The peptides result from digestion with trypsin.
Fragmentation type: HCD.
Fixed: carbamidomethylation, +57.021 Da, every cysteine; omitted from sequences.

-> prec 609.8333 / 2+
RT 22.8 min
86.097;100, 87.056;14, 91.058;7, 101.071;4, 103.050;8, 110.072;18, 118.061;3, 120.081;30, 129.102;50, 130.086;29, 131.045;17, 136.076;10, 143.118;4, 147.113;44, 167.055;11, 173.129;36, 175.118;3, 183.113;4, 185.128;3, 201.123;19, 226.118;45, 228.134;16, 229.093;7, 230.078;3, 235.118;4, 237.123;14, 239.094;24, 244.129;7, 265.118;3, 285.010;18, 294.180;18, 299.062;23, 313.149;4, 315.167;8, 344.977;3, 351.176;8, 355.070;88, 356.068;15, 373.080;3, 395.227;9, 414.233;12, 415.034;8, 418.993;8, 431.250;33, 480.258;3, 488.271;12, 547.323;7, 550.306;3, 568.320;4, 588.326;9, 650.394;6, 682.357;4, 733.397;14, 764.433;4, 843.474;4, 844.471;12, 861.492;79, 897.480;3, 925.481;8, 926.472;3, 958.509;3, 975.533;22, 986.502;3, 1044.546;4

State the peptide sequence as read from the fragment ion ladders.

The precursor's neutral mass is 1217.652 Da, given m/z 609.8333 and charge 2+.

Series: y; read from: C-terminus; start: water plus a proton (19.018):
y1 147.113: +128.095 = K
y2 294.180: +147.067 = F
y3 395.227: +101.047 = T
y5 650.394: +255.167 = a gap consistent with R + V
y6 764.433: +114.039 = N
y7 861.492: +97.059 = P
y8 975.533: +114.041 = N
Spacing between the final y ion and MH+: 243.13 = a gap consistent with D + K, or R + S

The b ions, taken from the N-terminus, build up from a proton (1.007):
b1 131.045: +130.038 = S with the terminal +43.01
b2 244.129: +113.084 = L/I
b? 925.481: +681.352 = residues left unassigned
End of the b ladder to MH+ - H2O: 275.17 = a gap consistent with F + K

The steps fix [+43.0058]-SLNPN<255.167>TFK, where a mass stands for residues that they leave open. L = Leu or Ile.

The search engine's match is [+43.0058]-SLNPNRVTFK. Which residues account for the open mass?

255.167 = RV (calculated 255.170)
Whole peptide: calculated 1217.652 Da, measured 1217.652.

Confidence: firm, 99%
Ion assignments: {"y1": 147.113, "y2": 294.180, "y3": 395.227, "y5": 650.394, "y6": 764.433, "y7": 861.492, "y7^2": 431.250, "y8": 975.533, "y8^2": 488.271, "b1": 131.045, "b2": 244.129, "b8": 925.481, "y1-H2O": 129.102, "y1-NH3": 130.086, "y7-H2O": 843.474, "y7-NH3": 844.471, "y8-NH3": 958.509, "b2-H2O": 226.118, "a1": 103.050, "VT-CO internal": 173.129, "VT-H2O internal": 183.113, "VT internal": 201.123, "LN internal": 228.134, "PNRVT internal": 568.320, "imm L/I": 86.097, "imm N": 87.056, "imm F": 120.081}